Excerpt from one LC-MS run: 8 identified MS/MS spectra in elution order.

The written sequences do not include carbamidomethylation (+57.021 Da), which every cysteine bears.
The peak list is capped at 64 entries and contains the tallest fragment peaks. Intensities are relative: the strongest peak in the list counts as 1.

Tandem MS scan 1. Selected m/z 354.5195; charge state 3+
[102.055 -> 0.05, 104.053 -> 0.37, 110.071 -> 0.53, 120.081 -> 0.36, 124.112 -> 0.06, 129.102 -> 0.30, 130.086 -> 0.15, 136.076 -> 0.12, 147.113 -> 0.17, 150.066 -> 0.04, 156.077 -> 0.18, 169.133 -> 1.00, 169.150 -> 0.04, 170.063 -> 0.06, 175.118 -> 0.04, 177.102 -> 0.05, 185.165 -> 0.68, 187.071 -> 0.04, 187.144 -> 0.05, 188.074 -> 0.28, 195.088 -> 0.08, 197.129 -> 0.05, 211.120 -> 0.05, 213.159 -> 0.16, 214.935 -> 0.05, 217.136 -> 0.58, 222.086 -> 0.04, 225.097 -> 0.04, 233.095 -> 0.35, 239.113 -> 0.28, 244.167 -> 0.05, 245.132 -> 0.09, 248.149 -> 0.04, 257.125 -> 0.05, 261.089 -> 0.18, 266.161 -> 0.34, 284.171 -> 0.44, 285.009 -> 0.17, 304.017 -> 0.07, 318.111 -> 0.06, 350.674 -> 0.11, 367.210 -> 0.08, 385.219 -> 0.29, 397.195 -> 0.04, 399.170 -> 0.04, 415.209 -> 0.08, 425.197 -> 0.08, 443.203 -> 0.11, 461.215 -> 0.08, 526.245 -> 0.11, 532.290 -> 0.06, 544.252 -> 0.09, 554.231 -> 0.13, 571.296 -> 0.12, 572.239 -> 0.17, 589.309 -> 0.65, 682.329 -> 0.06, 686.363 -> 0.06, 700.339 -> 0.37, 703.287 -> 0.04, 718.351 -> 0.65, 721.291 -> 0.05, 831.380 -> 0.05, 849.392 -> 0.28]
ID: VLMEGFTHK
Confidence in the match: very high
Runners-up: none found
Formula: C48H76N12O13S | Backbone bonds with an ion: 7 of 8 | Taxon: Helicobacter cinaedi | Residues the ladder does not order: V1-L2
Fragment matches: a2 (185.165), y5 (589.309), y6 (718.351), internal-LM-CO (217.136), immonium H (110.071), y2 (284.171), y6-H2O (700.339), immonium M (104.053), immonium F (120.081), internal-ME-CO (233.095), y2-H2O (266.161), y1-H2O (129.102), y3 (385.219), y7 (849.392), internal-TH (239.113), internal-ME (261.089), y1 (147.113), b2 (213.159), y1-NH3 (130.086), y5-H2O (571.296), y6-H2O²⁺ (350.674), internal-GFTH (443.203), internal-LM (245.132), y3-H2O (367.210), y7²⁺ (425.197), internal-MEG (318.111), y4 (532.290), y7-H2O (831.380), immonium E (102.055), internal-TH-CO (211.120), internal-EG (187.071)

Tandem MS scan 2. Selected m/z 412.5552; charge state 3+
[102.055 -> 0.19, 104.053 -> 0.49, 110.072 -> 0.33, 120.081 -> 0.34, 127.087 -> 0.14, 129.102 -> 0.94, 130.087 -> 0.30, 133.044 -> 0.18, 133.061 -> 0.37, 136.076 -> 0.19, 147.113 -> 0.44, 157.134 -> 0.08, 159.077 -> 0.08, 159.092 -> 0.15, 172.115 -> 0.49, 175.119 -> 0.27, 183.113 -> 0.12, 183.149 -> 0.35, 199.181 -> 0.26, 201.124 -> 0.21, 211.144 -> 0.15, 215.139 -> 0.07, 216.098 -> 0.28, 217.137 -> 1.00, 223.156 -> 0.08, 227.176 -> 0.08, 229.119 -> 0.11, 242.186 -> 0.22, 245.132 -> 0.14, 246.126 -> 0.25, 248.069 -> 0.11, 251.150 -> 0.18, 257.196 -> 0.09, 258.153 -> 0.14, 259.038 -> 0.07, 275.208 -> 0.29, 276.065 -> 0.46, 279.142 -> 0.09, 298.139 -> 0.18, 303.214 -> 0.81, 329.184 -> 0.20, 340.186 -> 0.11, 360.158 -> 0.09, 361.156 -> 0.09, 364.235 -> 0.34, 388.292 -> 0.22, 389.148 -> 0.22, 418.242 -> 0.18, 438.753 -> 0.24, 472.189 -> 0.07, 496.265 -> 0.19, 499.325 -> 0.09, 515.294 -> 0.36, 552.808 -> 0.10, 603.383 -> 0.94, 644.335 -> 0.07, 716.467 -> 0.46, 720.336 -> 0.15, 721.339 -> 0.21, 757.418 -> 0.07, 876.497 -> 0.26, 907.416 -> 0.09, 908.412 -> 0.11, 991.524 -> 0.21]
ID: MLDCISQLKK
Confidence in the match: very high
Runners-up: none found
Formula: C52H94N14O16S2 | Backbone bonds with an ion: 8 of 9 | Taxon: Helicobacter cinaedi | Residues the ladder does not order: S6-Q7
Fragment matches: a2 (217.137), y1-H2O (129.102), y5 (603.383), immonium M (104.053), y6 (716.467), y1 (147.113), y1-NH3 (130.087), y2 (275.208), y7 (876.497), y7²⁺ (438.753), y3 (388.292), internal-LDC (389.148), y8 (991.524), internal-ISQ (329.184), y8²⁺ (496.265), immonium C(cam) (133.044), b2 (245.132), y9²⁺ (552.808), y2-H2O (257.196), b3 (360.158), y4-NH3 (499.325), internal-CIS (361.156)

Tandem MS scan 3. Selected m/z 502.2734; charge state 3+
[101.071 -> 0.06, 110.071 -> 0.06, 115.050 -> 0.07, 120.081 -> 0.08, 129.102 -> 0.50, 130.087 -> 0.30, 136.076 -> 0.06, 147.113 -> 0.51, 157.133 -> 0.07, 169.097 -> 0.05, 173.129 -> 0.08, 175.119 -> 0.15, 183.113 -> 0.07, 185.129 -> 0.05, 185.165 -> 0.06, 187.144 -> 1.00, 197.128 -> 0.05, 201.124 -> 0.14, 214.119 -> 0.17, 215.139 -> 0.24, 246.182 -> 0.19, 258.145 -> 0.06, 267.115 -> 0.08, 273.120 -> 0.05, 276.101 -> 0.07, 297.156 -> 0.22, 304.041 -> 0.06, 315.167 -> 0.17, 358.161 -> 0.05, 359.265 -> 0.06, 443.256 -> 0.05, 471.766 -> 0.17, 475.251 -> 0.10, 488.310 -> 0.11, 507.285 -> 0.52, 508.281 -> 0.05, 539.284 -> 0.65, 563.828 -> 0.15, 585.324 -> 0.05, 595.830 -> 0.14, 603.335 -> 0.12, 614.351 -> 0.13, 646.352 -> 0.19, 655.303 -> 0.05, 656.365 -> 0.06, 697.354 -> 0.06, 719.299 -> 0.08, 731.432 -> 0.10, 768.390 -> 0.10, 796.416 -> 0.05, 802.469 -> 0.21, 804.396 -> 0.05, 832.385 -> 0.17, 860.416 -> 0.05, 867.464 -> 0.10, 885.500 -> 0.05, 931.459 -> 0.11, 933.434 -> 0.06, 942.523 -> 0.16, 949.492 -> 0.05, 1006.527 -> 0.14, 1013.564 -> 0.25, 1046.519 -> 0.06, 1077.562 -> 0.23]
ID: GGVTIAGM(ox)AKDELVK
Confidence in the match: very high
Runners-up: none found
Formula: C64H113N17O22S | Backbone bonds with an ion: 13 of 14 | Taxon: Helicobacter cinaedi | Residues the ladder does not order: none
Fragment matches: internal-TI-CO (187.144), y10²⁺ (539.284), y10-CH4SO²⁺ (507.285), y1 (147.113), y1-H2O (129.102), y1-NH3 (130.087), y10-CH4SO (1013.564), internal-TI (215.139), y10 (1077.562), b4-H2O (297.156), y7 (802.469), y12²⁺ (646.352), y2 (246.182), b3 (214.119), b4 (315.167), y9-CH4SO (942.523), y11-CH4SO²⁺ (563.828), y11²⁺ (595.830), y9 (1006.527), internal-VT (201.124), y12-CH4SO²⁺ (614.351), y5 (603.335), y4 (488.310), y8²⁺ (475.251), y6 (731.432), internal-VT-CO (173.129), b2 (115.050), internal-VT-H2O (183.113), internal-IA-CO (157.133), internal-AGM(ox) (276.101), y3 (359.265), internal-GVT (258.145), y5-H2O (585.324), y8-CH4SO²⁺ (443.256), internal-TI-H2O (197.128), y8-CH4SO (885.500), internal-IA (185.129), internal-DEL (358.161)

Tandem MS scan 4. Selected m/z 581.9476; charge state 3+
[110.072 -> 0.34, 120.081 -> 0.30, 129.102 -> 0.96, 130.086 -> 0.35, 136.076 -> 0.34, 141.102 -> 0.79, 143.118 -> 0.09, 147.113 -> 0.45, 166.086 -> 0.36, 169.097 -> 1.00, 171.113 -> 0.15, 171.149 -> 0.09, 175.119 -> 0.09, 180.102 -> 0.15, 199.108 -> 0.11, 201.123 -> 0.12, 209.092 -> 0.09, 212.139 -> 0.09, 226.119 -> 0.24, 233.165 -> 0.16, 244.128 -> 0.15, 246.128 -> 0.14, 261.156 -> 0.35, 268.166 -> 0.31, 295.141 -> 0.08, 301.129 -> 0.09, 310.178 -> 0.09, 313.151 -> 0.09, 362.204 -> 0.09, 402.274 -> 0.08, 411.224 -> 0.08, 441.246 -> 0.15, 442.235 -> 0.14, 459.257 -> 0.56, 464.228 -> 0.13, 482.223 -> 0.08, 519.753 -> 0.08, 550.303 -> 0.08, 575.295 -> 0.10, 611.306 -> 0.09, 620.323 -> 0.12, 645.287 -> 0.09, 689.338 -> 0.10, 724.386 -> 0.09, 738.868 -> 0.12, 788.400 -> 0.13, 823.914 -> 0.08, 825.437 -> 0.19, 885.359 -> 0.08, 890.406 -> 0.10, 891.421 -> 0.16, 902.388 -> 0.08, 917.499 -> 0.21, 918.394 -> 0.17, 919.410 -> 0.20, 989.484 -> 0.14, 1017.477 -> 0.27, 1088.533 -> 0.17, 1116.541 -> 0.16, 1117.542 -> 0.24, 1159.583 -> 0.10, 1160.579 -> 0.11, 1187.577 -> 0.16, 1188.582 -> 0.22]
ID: M(ox)KDIDYHTLAETYK
Confidence in the match: high
Runners-up: none found
Formula: C77H118N18O26S | Backbone bonds with an ion: 6 of 13 | Taxon: Helicobacter cinaedi | Residues the ladder does not order: M1-H7, A10-E11
Fragment matches: y1-H2O (129.102), y1 (147.113), y1-NH3 (130.086), immonium Y (136.076), immonium H (110.072), b7 (919.410), y7 (825.437), y2 (310.178), y6 (724.386), b2-CH4SO (212.139), y5 (611.306), y3 (411.224), b7-NH3 (902.388)

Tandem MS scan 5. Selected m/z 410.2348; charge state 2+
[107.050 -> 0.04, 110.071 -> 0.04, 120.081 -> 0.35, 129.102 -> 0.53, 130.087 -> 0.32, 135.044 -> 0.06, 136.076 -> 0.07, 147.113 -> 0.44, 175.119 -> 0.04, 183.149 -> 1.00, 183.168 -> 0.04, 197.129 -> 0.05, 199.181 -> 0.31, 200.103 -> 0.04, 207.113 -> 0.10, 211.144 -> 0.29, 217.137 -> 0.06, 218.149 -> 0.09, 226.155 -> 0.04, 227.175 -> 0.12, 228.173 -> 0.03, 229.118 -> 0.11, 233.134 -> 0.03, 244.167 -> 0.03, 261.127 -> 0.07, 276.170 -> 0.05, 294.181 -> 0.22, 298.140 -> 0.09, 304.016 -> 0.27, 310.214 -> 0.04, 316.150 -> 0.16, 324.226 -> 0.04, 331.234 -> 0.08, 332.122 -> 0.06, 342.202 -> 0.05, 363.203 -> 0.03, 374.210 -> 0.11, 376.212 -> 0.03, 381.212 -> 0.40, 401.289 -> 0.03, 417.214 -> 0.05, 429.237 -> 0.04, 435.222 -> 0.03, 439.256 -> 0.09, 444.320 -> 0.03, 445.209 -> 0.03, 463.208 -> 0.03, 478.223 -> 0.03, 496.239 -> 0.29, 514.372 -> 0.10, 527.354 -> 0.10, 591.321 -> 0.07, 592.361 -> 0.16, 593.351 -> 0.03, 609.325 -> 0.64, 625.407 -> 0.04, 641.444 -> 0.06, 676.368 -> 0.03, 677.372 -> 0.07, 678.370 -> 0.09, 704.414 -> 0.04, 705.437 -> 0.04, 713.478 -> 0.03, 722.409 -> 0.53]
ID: PLLDSFK
Confidence in the match: very high
Runners-up: none found
Formula: C39H62N8O11 | Backbone bonds with an ion: 6 of 6 | Taxon: Helicobacter cinaedi | Residues the ladder does not order: none
Fragment matches: a2 (183.149), y5 (609.325), y1-H2O (129.102), y6 (722.409), y1 (147.113), y3 (381.212), immonium F (120.081), y1-NH3 (130.087), internal-LL-CO (199.181), b2 (211.144), y4 (496.239), y2 (294.181), internal-LDS (316.150), internal-LL (227.175), internal-LD (229.118), b4 (439.256), internal-LDS-H2O (298.140), internal-LLD (342.202), y2-H2O (276.170), internal-LLDS (429.237), b3 (324.226), y3-H2O (363.203)

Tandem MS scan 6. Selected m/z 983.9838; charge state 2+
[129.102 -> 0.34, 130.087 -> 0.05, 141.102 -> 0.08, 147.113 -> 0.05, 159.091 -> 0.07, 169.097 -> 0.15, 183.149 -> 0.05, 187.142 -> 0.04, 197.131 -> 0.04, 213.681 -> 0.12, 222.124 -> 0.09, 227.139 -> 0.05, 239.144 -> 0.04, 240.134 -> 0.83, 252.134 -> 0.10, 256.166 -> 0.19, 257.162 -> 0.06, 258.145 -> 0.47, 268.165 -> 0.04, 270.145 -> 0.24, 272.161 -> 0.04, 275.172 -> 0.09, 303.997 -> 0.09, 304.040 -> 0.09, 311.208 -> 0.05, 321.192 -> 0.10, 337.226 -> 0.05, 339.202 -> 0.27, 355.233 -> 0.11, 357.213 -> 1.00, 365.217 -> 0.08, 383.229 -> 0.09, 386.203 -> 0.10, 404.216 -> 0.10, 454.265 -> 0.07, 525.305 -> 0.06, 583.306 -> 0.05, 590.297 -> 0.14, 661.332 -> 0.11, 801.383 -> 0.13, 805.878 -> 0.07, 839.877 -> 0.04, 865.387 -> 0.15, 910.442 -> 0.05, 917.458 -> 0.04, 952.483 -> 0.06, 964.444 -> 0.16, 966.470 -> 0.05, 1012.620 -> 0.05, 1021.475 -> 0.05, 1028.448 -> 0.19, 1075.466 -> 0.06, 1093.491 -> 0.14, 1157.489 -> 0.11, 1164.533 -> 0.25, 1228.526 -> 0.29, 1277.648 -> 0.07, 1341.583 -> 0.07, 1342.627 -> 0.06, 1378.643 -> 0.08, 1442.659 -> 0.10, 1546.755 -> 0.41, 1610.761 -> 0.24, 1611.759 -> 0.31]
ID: EKVPATIAEYGM(ox)AWEQK
Confidence in the match: very high
Runners-up: none found
Formula: C88H135N21O28S | Backbone bonds with an ion: 13 of 16 | Taxon: Helicobacter cinaedi | Residues the ladder does not order: E1-K2, T6-I7, G11-M12
Fragment matches: b3 (357.213), b2-H2O (240.134), b2 (258.145), y14-CH4SO (1546.755), y1-H2O (129.102), y14+i (1611.759), y10 (1228.526), b3-H2O (339.202), y10-CH4SO (1164.533), internal-PAT (270.145), y14 (1610.761), y8 (1028.448), internal-PA (169.097), y7 (865.387), y9-CH4SO (1093.491), y4 (590.297), y7-CH4SO (801.383), y5 (661.332), y9 (1157.489), internal-PAT-H2O (252.134), y3-H2O (386.203), y12 (1442.659), y3 (404.216), y2 (275.172), internal-PATI (383.229), internal-PA-CO (141.102), b4 (454.265), immonium W (159.091), y14²⁺ (805.878), y2-H2O (257.162), b5 (525.305), y1-NH3 (130.087), y1 (147.113), internal-PATIAE (583.306), internal-VPA (268.165)

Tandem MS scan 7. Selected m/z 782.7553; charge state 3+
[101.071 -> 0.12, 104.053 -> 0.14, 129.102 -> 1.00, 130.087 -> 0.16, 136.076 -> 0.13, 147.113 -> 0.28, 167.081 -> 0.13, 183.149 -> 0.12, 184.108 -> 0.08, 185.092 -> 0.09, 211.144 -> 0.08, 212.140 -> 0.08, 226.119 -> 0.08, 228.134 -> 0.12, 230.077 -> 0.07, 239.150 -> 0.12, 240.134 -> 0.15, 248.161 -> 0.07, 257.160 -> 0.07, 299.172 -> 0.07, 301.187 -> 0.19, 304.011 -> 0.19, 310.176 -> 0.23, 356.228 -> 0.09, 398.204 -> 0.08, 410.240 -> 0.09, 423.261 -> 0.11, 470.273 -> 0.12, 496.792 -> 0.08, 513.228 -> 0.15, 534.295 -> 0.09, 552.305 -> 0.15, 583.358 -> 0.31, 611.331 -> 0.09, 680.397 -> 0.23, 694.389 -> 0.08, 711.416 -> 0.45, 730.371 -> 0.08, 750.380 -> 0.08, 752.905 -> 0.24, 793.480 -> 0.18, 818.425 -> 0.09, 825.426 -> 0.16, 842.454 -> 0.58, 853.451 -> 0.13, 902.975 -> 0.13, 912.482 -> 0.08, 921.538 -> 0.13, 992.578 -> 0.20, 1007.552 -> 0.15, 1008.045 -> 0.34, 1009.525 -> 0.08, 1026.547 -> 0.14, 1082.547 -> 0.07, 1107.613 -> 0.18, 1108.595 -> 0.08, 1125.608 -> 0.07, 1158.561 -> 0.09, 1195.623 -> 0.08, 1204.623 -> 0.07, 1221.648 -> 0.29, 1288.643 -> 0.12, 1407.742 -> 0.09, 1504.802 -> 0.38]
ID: KQVGGIQMPSVNDAQIKEIYK
Confidence in the match: very high
Runners-up: none found
Formula: C103H172N28O32S | Backbone bonds with an ion: 18 of 20 | Residues the ladder does not order: K1-Q2
Fragment matches: y1-H2O (129.102), b8 (842.454), b7 (711.416), y13 (1504.802), b6 (583.358), y10 (1221.648), y1 (147.113), y13²⁺ (752.905), y2 (310.176), y5 (680.397), y8 (992.578), y9 (1107.613), y6 (793.480), b8-NH3 (825.426), y1-NH3 (130.087), b2-NH3 (240.134), y4 (552.305), internal-PSVND (513.228), b10 (1026.547), immonium M (104.053), immonium Y (136.076), y7 (921.538), internal-PS-H2O (167.081), b2-H2O (239.150), immonium Q (101.071), b5 (470.273), internal-QV (228.134), y3 (423.261), y12 (1407.742), internal-PS (185.092), y4-H2O (534.295), b3 (356.228), y14²⁺ (818.425), y10²⁺ (611.331), b11-NH3 (1108.595), internal-PSVN (398.204), b7-NH3 (694.389), y8²⁺ (496.792), b10-NH3 (1009.525), b2 (257.160), internal-GIQ (299.172), b11 (1125.608), y10-NH3 (1204.623), internal-ND (230.077)

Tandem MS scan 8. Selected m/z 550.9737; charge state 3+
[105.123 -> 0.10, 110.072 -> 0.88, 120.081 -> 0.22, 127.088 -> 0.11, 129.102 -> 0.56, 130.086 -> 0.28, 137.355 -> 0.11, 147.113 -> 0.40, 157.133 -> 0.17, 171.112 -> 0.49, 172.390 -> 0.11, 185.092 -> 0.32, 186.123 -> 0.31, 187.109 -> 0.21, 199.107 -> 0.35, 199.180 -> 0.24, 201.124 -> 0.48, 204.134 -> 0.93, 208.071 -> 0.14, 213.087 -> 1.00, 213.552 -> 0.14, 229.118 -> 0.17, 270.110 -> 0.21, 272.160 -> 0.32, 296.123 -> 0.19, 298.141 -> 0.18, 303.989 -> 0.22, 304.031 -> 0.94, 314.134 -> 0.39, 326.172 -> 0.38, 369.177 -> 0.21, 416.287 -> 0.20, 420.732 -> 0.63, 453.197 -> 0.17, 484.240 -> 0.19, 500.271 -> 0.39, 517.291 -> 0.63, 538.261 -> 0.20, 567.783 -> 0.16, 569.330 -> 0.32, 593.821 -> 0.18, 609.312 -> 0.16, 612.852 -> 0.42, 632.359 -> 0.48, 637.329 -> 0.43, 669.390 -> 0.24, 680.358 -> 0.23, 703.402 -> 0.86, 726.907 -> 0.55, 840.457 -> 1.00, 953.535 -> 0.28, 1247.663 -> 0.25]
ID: TPDLSALIHASELVGK
Confidence in the match: very high
Runners-up: none found
Formula: C73H123N19O24 | Backbone bonds with an ion: 12 of 15 | Taxon: Helicobacter cinaedi | Residues the ladder does not order: A6-L7, S11-E12, L13-V14
Fragment matches: y8 (840.457), internal-PD (213.087), y2 (204.134), immonium H (110.072), y7 (703.402), y15³⁺ (517.291), y8²⁺ (420.732), y1-H2O (129.102), y14²⁺ (726.907), a2 (171.112), internal-LS (201.124), y6 (632.359), y12²⁺ (612.852), y1 (147.113), b3 (314.134), internal-PDL (326.172), b2 (199.107), internal-LSA (272.160), internal-PD-CO (185.092), y11²⁺ (569.330), y2-H2O (186.123), y1-NH3 (130.086), y9 (953.535), y13²⁺ (669.390), b7-H2O (680.358), y2-NH3 (187.109), y4 (416.287), internal-PDLSA (484.240), b3-H2O (296.123), internal-DL (229.118), b12-H2O²⁺ (609.312)

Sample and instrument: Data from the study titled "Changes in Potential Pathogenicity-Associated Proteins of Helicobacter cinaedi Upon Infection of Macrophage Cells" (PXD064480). The sample material stems from Helicobacter cinaedi CCUG 18818 = ATCC BAA-847. Bacterial cells lysed in SDS/urea, reduced with DTT, alkylated with iodoacetamide, trypsin digested, StageTip desalted; nanoLC on 50 cm C18 column, Q Exactive HF-X DDA top-15 HCD; Mascot and X! Tandem search. Recorded for this sample: strain: ATCC BAA-847. Protease: trypsin.